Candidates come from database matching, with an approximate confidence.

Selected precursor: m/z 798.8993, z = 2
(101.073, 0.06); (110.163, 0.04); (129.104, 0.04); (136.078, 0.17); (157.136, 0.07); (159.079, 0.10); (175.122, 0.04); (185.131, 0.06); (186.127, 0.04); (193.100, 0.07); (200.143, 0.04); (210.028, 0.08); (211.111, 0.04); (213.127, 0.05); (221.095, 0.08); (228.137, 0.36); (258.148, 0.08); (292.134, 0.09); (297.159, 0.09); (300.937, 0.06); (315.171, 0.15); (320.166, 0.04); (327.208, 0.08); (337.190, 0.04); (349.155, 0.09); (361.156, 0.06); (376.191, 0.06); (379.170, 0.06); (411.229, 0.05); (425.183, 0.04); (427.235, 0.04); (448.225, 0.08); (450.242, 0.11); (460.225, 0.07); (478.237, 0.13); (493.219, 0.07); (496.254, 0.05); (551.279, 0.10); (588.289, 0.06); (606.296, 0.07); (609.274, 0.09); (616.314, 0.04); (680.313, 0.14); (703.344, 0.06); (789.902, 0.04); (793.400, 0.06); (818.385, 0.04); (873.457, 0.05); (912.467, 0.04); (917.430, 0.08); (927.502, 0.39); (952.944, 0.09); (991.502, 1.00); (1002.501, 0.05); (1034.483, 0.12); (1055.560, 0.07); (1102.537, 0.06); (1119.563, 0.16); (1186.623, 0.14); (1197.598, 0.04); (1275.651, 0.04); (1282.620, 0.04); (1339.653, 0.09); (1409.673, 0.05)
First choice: SAVGYQPTLATEM[+15.9949]GR, probability 99%
Modified residues: oxidation on M13; Precursor error: +14.2 ppm; Measured neutral mass: 1595.784 Da; Order not shown by the fragments: S1-A2, T11-G14
Ion assignments:
y1: 175.122
y5: 609.274
y6: 680.313
y7: 793.400
y9: 991.502
y9++: 496.254
y10: 1119.563
y11: 1282.620
y12: 1339.653
b2: 159.079
b3: 258.148
b4: 315.171
b5: 478.237
b6: 606.296
b7: 703.344
y6-CH4SO: 616.314
y9-CH4SO: 927.502
y10-CH4SO: 1055.560
y10-NH3: 1102.537
y10-H2O++: 551.279
y12-CH4SO: 1275.651
b4-H2O: 297.159
b5-H2O: 460.225
b6-H2O: 588.289
a5: 450.242
int(LA-CO): 157.136
int(LA): 185.131
int(GY-CO): 193.100
int(GY): 221.095
int(AVG): 228.137
int(YQ): 292.134
int(VGY): 320.166
int(GYQ): 349.155
int(VGYQ): 448.225
Q immonium: 101.073
Y immonium: 136.078

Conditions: The sample: material: bacterial cells; medium: meat simulation medium; time: exponential growth phase. Digestion of the proteins employed trypsin. Note that the data were acquired on Q Exactive HF-X with HCD fragmentation.